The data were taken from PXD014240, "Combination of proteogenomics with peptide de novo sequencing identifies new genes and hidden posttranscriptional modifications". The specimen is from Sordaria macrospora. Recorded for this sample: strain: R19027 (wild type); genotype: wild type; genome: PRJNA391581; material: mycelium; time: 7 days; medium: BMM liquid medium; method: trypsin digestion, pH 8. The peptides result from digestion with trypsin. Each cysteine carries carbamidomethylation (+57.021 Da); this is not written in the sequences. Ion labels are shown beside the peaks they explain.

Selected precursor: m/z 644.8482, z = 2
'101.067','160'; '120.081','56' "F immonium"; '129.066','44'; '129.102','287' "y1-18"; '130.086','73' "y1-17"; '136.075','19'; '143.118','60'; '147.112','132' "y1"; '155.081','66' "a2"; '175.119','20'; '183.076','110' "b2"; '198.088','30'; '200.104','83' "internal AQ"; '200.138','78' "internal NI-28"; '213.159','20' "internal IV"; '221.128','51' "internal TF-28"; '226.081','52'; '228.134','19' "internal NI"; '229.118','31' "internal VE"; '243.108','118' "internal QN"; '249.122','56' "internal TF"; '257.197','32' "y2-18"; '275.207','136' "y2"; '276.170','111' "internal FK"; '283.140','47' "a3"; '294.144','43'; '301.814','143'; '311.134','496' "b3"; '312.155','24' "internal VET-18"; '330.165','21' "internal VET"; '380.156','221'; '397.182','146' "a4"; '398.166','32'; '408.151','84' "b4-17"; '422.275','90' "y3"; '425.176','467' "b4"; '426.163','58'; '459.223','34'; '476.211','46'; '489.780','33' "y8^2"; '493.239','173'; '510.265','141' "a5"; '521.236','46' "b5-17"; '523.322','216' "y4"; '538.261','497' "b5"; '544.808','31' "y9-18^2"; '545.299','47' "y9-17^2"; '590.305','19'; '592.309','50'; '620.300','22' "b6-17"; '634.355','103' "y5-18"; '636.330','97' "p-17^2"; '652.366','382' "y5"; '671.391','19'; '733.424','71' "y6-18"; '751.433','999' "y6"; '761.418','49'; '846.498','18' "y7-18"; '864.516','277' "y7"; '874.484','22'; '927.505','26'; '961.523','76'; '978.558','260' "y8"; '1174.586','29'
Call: [Gln->pyro-Glu]-QAQNIVETFKK
Reliability: confident, 99%
Modified residues: cyclisation to pyroglutamate on the N-terminus; Chemical formula: C58H93N15O18; Calculated mass: 1287.6823 Da; Precursor mass error: -0.4 ppm; Species: Sordaria macrospora; Precursor neutral mass: 1287.682 Da; Residues the ladder does not order: Q1-A2